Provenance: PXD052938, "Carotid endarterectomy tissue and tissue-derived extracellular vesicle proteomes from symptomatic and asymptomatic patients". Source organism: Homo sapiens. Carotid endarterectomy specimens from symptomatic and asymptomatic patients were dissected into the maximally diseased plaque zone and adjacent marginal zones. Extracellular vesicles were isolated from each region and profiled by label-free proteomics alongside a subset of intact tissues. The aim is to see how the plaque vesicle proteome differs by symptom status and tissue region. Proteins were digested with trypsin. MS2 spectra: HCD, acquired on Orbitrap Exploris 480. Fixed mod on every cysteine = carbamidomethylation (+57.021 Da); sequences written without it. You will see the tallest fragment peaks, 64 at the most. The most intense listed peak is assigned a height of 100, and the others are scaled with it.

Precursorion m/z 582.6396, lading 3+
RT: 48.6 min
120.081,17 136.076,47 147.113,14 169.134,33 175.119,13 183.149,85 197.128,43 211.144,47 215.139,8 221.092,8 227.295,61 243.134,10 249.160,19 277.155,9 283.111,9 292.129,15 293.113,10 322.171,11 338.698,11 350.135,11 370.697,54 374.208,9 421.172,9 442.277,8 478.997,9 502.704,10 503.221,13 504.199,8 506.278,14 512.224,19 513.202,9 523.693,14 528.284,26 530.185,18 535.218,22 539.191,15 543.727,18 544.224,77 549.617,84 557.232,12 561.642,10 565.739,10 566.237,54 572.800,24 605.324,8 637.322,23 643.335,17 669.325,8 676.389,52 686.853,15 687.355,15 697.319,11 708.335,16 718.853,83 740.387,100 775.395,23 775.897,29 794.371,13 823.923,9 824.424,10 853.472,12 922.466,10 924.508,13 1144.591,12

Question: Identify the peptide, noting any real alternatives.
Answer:
  VPIYEGYALPHAIM(+15.99)R (99%)

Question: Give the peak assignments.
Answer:
- 136.08: immonium Y
- 169.13: a2
- 175.12: y1
- 197.13: b2
- 292.13: int GYA
- 322.17: y5^2
- 338.70: y6-CH4SO^2
- 350.14: int YEG
- 370.70: y6^2
- 374.21: int PIY
- 421.17: int EGYA
- 442.28: y4-CH4SO
- 506.28: y4
- 513.20: int YEGY
- 549.62: y14^3
- 572.80: y10^2
- 605.32: y11-CH4SO^2
- 637.32: y11^2
- 643.34: y5
- 676.39: y6-CH4SO
- 686.85: y12-CH4SO^2
- 687.36: y12-CH4SO^2 isotope
- 718.85: y12^2
- 740.39: y6
- 775.40: y13^2
- 775.90: y13^2 isotope
- 823.92: y14^2
- 824.42: y14^2 isotope
- 853.47: y7
- 924.51: y8
- 1144.59: y10